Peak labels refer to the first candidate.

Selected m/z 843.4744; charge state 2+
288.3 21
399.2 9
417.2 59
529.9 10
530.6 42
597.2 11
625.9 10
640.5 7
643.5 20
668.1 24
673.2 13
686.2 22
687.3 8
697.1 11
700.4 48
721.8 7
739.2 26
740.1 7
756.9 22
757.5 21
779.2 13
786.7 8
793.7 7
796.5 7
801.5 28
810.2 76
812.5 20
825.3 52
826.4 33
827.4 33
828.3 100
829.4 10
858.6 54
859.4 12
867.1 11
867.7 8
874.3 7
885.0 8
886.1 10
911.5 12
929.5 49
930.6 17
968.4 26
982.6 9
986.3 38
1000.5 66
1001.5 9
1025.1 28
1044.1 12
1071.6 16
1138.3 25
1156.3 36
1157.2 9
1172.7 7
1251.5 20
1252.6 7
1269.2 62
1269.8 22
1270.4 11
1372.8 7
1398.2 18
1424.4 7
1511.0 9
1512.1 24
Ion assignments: y2 (288.3); y3-H2O (399.2); y3 (417.2); b6-H2O (597.2); y5 (643.5); b7 (686.2); b7 iso1 (687.3); y6 (700.4); b8 (757.5); y7 (801.5); b9 (828.3); b9 iso1 (829.4); y8 (858.6); y8 iso1 (859.4); y9-H2O (911.5); y9 (929.5); y9 iso1 (930.6); b11-H2O (968.4); y10-H2O (982.6); b11 (986.3); y10 (1000.5); y10 iso1 (1001.5); y11 (1071.6); y12 (1172.7); b14 (1269.8); y14 (1372.8); b16 (1512.1)
Best hit: LISEATAAAGTGLIELR
Match confidence: confident
PTMs: none
Formula: C73H128N20O25
Calculated mass: 1684.9359 Da
Explained intensity: 50%
Bonds covered: 12 of 16
Measured neutral mass: 1684.934 Da
Residues the ladder does not order: L1-S3, E4-A5

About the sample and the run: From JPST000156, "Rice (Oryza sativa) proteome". The biological material was derived from Oryza sativa. Recorded for this sample: material: undifferentiated cultured cells; extract: tryptic digest; fraction: SCX flow-through. Digestion enzyme: trypsin. The spectra come from LTQ Orbitrap, and fragmentation was by CID. The fragment scans are low resolution (about ±0.5 m/z).